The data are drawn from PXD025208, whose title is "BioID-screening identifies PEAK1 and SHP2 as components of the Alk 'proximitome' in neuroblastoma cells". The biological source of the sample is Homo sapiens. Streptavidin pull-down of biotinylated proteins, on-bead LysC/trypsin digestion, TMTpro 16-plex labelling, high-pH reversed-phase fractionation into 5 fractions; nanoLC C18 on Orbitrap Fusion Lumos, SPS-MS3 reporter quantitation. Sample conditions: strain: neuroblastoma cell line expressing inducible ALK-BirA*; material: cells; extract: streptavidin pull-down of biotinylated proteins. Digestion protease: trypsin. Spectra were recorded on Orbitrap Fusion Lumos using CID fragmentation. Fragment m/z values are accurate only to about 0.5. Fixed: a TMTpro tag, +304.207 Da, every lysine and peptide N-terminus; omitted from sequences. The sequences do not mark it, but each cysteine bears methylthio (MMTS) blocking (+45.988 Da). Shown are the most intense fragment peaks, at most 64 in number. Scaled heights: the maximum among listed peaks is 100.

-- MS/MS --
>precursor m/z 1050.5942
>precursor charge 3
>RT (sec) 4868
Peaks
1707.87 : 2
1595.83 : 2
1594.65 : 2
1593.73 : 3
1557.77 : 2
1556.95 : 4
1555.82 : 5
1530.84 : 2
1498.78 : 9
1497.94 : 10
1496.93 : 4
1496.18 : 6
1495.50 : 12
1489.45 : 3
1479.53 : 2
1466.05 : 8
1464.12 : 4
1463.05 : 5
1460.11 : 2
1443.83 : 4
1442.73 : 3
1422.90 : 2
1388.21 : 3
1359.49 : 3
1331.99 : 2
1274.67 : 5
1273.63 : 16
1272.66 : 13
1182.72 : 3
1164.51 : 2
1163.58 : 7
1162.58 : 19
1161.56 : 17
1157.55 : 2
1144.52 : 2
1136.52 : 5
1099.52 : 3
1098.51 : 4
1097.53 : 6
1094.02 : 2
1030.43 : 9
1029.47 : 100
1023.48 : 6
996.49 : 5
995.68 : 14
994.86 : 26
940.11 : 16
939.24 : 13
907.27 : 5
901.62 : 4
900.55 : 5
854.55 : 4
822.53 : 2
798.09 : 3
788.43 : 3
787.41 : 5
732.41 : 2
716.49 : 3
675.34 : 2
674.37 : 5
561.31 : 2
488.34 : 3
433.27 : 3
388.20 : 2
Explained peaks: 488.34 is y4+, 1161.56 is y10+, 1593.73 is y11+, 939.24 is y14++, 433.27 is b1+, 561.31 is b3+, 787.41 is b5+, 900.55 is b6+, 1029.47 is b7+, 1157.55 is b8+, 1272.66 is b9+, 1442.73 is b11+, 1555.82 is b12+, 994.86 is b13++, 1388.21 is b20++, 788.43 is b5+ isotope, 1030.43 is b7+ isotope, 1556.95 is b12+ isotope, 1594.65 is y11+ isotope
Likeliest peptide: QGALLLEQDGIIKPWM[+15.9949]GGEISLR at M+1 (35%); else another sequence or form (65%)